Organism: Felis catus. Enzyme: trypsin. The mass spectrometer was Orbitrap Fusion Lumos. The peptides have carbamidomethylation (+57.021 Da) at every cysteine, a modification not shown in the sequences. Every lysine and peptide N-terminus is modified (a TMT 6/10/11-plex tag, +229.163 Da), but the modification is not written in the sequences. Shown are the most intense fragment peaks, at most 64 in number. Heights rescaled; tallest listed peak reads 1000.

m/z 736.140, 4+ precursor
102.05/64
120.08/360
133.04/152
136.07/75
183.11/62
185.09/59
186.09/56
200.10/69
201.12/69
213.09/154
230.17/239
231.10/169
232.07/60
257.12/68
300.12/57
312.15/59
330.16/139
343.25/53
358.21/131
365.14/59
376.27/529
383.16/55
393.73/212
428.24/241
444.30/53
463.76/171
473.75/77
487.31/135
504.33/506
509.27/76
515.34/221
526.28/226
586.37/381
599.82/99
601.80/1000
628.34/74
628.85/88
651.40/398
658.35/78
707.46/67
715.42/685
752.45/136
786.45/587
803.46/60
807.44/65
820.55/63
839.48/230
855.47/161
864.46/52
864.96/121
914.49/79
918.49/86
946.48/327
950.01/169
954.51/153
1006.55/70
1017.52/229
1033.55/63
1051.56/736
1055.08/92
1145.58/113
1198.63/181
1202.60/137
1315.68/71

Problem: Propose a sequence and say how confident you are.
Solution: ITAAEACAQGLVTEVFPDSTFQK
Confidence in the match: high, 99%

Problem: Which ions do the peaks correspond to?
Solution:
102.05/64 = E immonium
120.08/360 = F immonium
133.04/152 = C(cam) immonium
136.07/75 = n/a
183.11/62 = int(VT-H2O)
185.09/59 = int(PD-CO)
186.09/56 = int(QG)
200.10/69 = int(AQ)
201.12/69 = int(VT)
213.09/154 = int(PD)
230.17/239 = whole tag
231.10/169 = int(TE)
232.07/60 = int(AC)
257.12/68 = int(AQG)
300.12/57 = int(PDS)
312.15/59 = int(VTE-H2O)
330.16/139 = int(VTE)
343.25/53 = b1
358.21/131 = n/a
365.14/59 = n/a
376.27/529 = y1
383.16/55 = n/a
393.73/212 = n/a
428.24/241 = n/a
444.30/53 = b2
463.76/171 = n/a
473.75/77 = n/a
487.31/135 = y2-NH3
504.33/506 = y2
509.27/76 = n/a
515.34/221 = b3
526.28/226 = y7(2+)
586.37/381 = b4
599.82/99 = y8(2+)
601.80/1000 = n/a
628.34/74 = n/a
628.85/88 = n/a
651.40/398 = y3
658.35/78 = n/a
707.46/67 = n/a
715.42/685 = b5
752.45/136 = y4
786.45/587 = b6
803.46/60 = n/a
807.44/65 = n/a
820.55/63 = n/a
839.48/230 = y5
855.47/161 = n/a
864.46/52 = n/a
864.96/121 = n/a
914.49/79 = n/a
918.49/86 = a7
946.48/327 = b7
950.01/169 = n/a
954.51/153 = y6
1006.55/70 = n/a
1017.52/229 = b8
1033.55/63 = y7-H2O
1051.56/736 = y7
1055.08/92 = n/a
1145.58/113 = b9
1198.63/181 = y8
1202.60/137 = b10
1315.68/71 = b11

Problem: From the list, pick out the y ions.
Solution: y1, y2, y3, y4, y5, y6, y7 and y8.

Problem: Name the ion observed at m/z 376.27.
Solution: m/z 376.27: y1, the last residue (K), charge 1+.

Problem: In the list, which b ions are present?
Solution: b1, b2, b3, b4, b5, b6, b7, b8, b9, b10 and b11.

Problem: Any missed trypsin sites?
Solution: The peptide contains none.